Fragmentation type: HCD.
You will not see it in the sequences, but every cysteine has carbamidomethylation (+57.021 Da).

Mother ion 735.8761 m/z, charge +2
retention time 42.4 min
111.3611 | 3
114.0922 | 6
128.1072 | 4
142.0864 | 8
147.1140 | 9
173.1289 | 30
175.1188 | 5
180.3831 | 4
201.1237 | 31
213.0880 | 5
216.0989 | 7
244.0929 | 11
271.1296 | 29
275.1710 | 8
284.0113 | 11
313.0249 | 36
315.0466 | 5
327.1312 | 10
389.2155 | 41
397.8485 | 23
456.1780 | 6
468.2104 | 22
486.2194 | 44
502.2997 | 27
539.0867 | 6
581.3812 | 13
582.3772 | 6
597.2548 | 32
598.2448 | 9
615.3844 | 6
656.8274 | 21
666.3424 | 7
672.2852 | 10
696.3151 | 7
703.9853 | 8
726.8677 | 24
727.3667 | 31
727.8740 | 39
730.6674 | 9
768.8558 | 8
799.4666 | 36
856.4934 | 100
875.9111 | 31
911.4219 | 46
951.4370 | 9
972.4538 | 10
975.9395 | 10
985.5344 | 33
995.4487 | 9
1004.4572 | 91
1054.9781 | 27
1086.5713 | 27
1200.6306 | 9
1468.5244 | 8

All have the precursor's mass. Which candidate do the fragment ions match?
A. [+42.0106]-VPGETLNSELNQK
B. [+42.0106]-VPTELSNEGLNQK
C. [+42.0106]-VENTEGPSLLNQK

The answer is C, [+42.0106]-VENTEGPSLLNQK. The b and y ions that match come to 5 for A, 5 for B and 14 for C.

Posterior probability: 0.99
What each peak is: 856.4934 y8, 486.2194 b4, 389.2155 y3, 727.8740 prec-NH3^2+ isotope, 799.4666 y7, 985.5344 y9, 597.2548 b5-H2O, 727.3667 prec-NH3^2+, 201.1237 internal SL, 173.1289 internal SL-CO, 271.1296 b2, 502.2997 y4, 1086.5713 y10, 726.8677 prec-H2O^2+, 468.2104 b4-H2O, 656.8274 y12-NH3^2+, 244.0929 internal EN, 672.2852 b6, 1200.6306 y11, 598.2448 b5-NH3, 147.1140 y1, 951.4370 b9-H2O, 275.1710 y2, 142.0864 b1, 216.0989 internal NT, 615.3844 y5, 114.0922 a1